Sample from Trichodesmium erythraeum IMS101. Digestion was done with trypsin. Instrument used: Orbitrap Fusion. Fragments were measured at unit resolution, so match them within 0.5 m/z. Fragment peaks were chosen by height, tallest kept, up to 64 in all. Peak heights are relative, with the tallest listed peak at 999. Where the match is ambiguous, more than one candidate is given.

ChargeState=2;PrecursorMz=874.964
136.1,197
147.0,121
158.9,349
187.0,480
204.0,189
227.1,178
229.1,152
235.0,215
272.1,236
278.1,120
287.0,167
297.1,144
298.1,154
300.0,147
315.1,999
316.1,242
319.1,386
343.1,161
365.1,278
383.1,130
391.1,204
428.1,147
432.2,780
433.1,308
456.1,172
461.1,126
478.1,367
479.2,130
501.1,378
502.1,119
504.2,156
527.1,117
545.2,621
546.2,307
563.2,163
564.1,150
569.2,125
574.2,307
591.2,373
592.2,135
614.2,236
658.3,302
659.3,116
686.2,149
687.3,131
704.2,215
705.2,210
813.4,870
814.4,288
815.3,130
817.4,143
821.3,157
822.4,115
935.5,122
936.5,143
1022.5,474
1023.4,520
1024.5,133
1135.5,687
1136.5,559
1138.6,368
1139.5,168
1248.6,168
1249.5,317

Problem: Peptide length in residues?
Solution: Its length is 15 residues.

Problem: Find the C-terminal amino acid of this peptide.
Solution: K = lysine.

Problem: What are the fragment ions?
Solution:
136.1  Y immonium
147.0  y1
187.0  b2
287.0  a3
297.1  b3-H2O
298.1  b3-NH3
315.1  b3
319.1  y3
432.2  y4
433.1  y4 iso1
501.1  b4
502.1  b4 iso1
545.2  y5
614.2  b5
658.3  y6
659.3  y6 iso1
817.4  y14²⁺
821.3  y7
935.5  y8
1022.5  y9
1135.5  y10
1136.5  y10 iso1
1248.6  y11

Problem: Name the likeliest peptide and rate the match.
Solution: DAQWLLSNYLLLGDK, very strong, 99%

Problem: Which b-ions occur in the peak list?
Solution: b2, b3, b4 and b5.

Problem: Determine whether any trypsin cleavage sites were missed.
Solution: No missed cleavages.

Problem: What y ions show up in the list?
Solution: y1, y3, y4, y5, y6, y7, y8, y9, y10, y11 and y14.